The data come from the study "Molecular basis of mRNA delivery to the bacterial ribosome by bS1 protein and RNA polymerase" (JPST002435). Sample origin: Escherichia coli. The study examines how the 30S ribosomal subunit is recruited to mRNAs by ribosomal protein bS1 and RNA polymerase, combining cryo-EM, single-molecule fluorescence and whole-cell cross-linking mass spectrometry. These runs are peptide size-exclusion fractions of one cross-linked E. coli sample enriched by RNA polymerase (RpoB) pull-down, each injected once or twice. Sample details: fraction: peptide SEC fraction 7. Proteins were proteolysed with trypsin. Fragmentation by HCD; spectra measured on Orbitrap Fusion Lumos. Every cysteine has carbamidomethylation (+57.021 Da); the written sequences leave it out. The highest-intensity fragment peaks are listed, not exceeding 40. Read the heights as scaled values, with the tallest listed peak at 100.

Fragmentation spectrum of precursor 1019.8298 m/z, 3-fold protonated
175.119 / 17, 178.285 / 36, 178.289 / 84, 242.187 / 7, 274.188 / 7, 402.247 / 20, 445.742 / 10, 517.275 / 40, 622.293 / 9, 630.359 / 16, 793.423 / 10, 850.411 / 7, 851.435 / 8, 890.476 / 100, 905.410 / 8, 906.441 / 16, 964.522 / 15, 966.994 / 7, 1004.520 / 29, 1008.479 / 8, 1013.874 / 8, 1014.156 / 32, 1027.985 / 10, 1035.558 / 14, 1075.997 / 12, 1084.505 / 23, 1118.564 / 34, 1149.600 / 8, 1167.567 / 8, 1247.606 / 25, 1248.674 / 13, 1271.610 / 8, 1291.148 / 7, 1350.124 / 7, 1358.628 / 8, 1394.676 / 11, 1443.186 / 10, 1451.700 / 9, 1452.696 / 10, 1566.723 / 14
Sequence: TLKPTM[Oxidation]YIANVNEDGFENNPYLDQVR (confidence 0.98)
Modified residues: oxidation on M6
Chemical formula: C134H205N35O45S
Monoisotopic mass: 3056.4550 Da
Mass error: +4.1 ppm
Intensity explained: 69%
Bonds covered: 18 of 25
Protein match: Ribosome-binding ATPase YchF (ychF, P0ABU3)
Location: 198-223
Measured neutral mass: 3056.468 Da
Specificity: one end was not made by the enzyme
Residues whose order the peaks leave open: T1-Y7, N12-E13
Annotated peaks:
ion	m/z
y1	175.119
internal LK	242.187
y2	274.188
y3	402.247
y7²⁺	445.742
y4	517.275
internal PTM[Oxidation]YI	622.293
y5	630.359
y6	793.423
b7	851.435
y7	890.476
y15²⁺	905.410
b8	964.522
y8	1004.520
precursor-NH3³⁺	1014.156
b9	1035.558
b19-NH3²⁺	1075.997
b19²⁺	1084.505
y9	1118.564
b10	1149.600
y10	1247.606
b11	1248.674
y11	1394.676
y12	1451.700
y12 isotope	1452.696
y13	1566.723